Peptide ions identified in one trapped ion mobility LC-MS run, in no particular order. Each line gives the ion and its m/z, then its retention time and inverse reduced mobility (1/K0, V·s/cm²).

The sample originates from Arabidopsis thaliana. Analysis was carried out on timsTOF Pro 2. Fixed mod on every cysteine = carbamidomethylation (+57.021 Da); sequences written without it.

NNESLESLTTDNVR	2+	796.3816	33.3	1.021
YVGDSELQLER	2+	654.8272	30.5	0.956
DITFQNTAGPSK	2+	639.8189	23.2	0.919
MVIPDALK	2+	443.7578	42.9	0.793
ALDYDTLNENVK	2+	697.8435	31.9	0.979
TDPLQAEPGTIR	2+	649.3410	28.4	0.936
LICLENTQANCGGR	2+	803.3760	26.8	1.014
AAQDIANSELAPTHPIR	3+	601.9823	29.0	0.885
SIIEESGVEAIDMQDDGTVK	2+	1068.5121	50.8	1.211
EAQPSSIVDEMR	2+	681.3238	34.6	0.950
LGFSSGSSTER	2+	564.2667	18.4	0.870
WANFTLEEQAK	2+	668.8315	43.4	0.942
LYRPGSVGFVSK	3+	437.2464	27.8	0.752
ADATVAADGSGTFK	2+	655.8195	18.4	0.928
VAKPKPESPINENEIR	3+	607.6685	18.3	0.899